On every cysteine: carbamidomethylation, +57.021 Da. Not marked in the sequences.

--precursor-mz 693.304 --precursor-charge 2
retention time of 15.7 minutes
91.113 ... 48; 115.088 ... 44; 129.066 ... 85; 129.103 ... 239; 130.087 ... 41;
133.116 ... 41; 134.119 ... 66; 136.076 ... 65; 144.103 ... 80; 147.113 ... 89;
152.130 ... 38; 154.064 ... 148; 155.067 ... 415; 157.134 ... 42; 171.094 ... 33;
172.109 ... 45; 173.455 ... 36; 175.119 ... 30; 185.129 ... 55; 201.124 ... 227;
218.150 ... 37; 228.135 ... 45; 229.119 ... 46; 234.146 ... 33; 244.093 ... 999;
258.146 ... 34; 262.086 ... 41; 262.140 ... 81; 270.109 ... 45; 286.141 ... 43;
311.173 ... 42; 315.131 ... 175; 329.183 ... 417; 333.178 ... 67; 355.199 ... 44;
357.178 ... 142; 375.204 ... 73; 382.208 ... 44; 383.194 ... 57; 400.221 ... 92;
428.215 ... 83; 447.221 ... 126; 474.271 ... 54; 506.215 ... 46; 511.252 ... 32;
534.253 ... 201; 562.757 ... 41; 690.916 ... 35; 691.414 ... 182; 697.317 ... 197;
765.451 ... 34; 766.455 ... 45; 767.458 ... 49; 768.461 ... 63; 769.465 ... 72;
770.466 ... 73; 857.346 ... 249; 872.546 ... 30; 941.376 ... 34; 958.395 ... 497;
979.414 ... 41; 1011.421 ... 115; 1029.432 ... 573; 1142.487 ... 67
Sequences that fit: {"AGDIATCYSNADK": "99%"}
Modifications: only the fixed ones; Monoisotopic mass: 1384.5929 Da; Bond coverage: 11 of 12; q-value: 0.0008; Neutral mass: 1384.593 Da
Fragment assignments:
244.09,b(3)
1029.43,y(9)
958.40,y(8)
329.18,a(4)
857.35,y(7)
129.10,y(1)-18
201.12,internal-DI-28
534.25,y(5)
697.32,y(6)
357.18,b(4)
447.22,y(4)
1011.42,y(9)-18
400.22,a(5)
147.11,y(1)
129.07,b(2)
428.22,b(5)
262.14,y(2)
333.18,y(3)
136.08,immonium Y
185.13,internal-IA
229.12,internal-DI
506.22,y(9)-18(2+)
286.14,internal-GDI
157.13,internal-IA-28
130.09,y(1)-17
262.09,internal-TC
562.76,y(10)-18(2+)
941.38,y(8)-17
511.25,b(6)-18

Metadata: Sample details: organism: mouse cecal microbiota; treatment: 100% U-13C glucose labelling; medium: deoxygenated M9 medium with 0.3 g/L sodium thioglycolate; setting: anaerobic incubation. Protease used: trypsin. Instrument and fragmentation method: Orbitrap Fusion Lumos, HCD.